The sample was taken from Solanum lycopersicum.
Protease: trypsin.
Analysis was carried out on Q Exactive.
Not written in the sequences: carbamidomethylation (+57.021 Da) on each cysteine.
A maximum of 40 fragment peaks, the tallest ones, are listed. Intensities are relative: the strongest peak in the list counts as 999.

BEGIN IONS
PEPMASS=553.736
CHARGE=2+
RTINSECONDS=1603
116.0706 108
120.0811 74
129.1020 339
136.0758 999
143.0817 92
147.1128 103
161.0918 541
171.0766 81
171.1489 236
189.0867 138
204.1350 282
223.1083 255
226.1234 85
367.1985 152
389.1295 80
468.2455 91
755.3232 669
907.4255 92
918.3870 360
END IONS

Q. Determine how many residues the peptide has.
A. It has 10 residues.

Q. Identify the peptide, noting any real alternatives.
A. TSYGDDTYGK (0.99)

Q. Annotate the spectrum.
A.
ion	m/z
y1-H2O	129.1020
Imm-Y	136.0758
y1	147.1128
a2	161.0918
b2-H2O	171.0766
b2	189.0867
y2	204.1350
y3	367.1985
internal-GDDT	389.1295
y4	468.2455
y7	755.3232
y8	918.3870

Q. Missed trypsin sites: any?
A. None present.

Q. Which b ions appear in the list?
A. b2.

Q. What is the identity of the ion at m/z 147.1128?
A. m/z 147.1128 = y1; the last residue (K), charge 1+.

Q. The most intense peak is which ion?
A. m/z: 136.0758 | Ion: Imm-Y | Description: the immonium ion of tyrosine